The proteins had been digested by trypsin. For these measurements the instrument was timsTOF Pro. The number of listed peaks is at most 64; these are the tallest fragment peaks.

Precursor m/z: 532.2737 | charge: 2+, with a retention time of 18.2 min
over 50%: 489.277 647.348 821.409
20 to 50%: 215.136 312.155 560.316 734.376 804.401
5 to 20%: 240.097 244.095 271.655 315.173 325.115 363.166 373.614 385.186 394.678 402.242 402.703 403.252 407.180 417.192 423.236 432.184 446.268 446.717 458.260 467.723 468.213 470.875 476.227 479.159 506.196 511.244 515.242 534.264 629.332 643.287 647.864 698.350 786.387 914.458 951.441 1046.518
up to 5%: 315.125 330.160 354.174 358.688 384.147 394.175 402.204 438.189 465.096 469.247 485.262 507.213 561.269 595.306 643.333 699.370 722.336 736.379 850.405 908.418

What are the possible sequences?
ELSSSASNIR
Est. probability: 99%

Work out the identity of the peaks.
402.242 is y3 | 489.277 is y4 | 560.316 is y5 | 647.348 is y6 | 734.376 is y7 | 821.409 is y8 | 330.160 is b3 | 417.192 is b4 | 271.655 is y5-H2O++ | 629.332 is y6-H2O | 315.173 is y6-H2O++ | 358.688 is y7-H2O++ | 402.204 is y8-H2O++ | 402.703 is y8-NH3++ | 312.155 is b3-H2O | 215.136 is a2

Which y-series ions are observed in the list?
y3, y4, y5, y6, y7 and y8.

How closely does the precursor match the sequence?
Computed m/z 532.2726, giving +2.2 ppm error.

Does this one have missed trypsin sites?
None.